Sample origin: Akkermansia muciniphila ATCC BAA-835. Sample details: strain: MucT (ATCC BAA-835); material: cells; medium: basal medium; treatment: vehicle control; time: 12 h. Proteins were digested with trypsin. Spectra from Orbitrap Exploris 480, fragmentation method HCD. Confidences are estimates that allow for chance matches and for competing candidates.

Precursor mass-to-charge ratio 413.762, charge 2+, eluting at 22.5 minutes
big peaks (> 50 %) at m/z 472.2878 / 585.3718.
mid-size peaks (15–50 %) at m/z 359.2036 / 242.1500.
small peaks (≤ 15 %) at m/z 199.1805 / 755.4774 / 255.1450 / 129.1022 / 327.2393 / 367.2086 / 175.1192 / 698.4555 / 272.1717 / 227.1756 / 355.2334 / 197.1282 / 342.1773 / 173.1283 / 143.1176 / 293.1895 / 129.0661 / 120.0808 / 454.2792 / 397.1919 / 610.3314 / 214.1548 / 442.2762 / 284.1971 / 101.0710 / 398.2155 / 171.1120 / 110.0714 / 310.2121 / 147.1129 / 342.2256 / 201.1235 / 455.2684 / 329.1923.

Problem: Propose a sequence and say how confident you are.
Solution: AGLIISPR, 99%

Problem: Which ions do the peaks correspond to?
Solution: 101.0710 (a2), 129.0661 (b2), 143.1176 (internal GL-CO), 171.1120 (internal GL), 173.1283 (internal IS-CO), 175.1192 (y1), 199.1805 (internal LI-CO), 201.1235 (internal IS), 214.1548 (a3), 227.1756 (internal LI), 242.1500 (b3), 255.1450 (y2-NH3), 272.1717 (y2), 284.1971 (internal GLI), 293.1895 (y5++), 327.2393 (a4), 342.1773 (y3-NH3), 355.2334 (b4), 359.2036 (y3), 454.2792 (y4-H2O), 472.2878 (y4), 585.3718 (y5), 698.4555 (y6), 755.4774 (y7)

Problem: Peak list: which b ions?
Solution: b2, b3 and b4.